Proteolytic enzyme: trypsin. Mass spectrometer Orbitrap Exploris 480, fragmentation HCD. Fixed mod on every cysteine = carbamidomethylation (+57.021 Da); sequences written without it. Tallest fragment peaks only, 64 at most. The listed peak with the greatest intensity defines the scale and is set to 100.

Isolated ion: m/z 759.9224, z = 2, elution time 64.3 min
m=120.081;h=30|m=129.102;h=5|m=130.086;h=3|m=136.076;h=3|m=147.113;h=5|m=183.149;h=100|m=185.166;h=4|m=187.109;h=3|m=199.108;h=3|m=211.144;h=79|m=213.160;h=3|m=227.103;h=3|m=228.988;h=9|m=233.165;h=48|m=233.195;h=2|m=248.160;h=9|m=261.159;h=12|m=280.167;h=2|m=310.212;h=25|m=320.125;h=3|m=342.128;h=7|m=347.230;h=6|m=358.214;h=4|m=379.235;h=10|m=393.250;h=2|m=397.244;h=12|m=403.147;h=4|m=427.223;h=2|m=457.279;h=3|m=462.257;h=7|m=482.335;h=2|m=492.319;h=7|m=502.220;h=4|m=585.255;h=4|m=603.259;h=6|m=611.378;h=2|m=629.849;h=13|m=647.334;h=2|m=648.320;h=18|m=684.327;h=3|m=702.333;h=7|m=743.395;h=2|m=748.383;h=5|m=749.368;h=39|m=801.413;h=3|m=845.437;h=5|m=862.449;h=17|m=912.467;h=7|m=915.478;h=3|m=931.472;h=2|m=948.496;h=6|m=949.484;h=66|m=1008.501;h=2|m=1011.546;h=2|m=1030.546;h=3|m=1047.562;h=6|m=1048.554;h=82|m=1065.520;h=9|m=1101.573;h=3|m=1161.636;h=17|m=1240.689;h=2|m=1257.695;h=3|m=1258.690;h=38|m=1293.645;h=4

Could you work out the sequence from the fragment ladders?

Converting the precursor at m/z 759.9224 (2+) to neutral mass gives 1517.830 Da.

y series, C-terminal end first, starting from the mass of water plus a proton (19.018):
y1 147.113: +128.095 = K
y2 248.160: +101.047 = T
y3 347.230: +99.070 = V
y4 462.257: +115.027 = a gap consistent with D
y(n) 648.320: +186.063 = possibly W, or A + D, or E + G (order not shown)
y(n) 749.368: +101.048 = T
y(n) 862.449: +113.081 = L/I
y(n) 949.484: +87.035 = S
y(n) 1048.554: +99.070 = V
y(n) 1161.636: +113.082 = L/I
y(n) 1258.690: +97.054 = P
From the final y ion to the full peptide (MH+): 260.15 = possibly F + L/I (order not shown)

Start at 1.007 (a proton) and follow the b series from the N-terminus:
b2 261.159: +260.152 = possibly F + L/I (order not shown)
b3 358.214: +97.055 = P

What the steps support is <260.152>PLVSLT<186.063><115.027>VTK; they leave the rest open. I and L are not distinguished.

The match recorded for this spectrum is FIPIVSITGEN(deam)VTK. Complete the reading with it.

260.152: FI, 260.152 by calculation
186.063: GE, 186.064 by calculation
115.027: N(deam), 115.027 by calculation
Calculated mass 1517.834 Da; observed 1517.830 Da.

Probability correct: 99%
Labelled peaks:
183.149 → int IP-CO
1048.554 → y10
211.144 → int IP
949.484 → y9
233.165 → a2
749.368 → y7
1258.690 → y12
120.081 → immonium F
310.212 → int PIV
648.320 → y6
862.449 → y8
1161.636 → y11
629.849 → y12²⁺
261.159 → b2
397.244 → int PIVS
248.160 → y2
462.257 → y4
347.230 → y3
147.113 → y1
129.102 → y1-H2O
358.214 → b3
403.147 → int TGEN(deam)
185.166 → int IV-CO
213.160 → int IV
1030.546 → y10-H2O
187.109 → int VS
130.086 → y1-NH3
611.378 → int PIVSIT
1240.689 → y12-H2O
931.472 → y9-H2O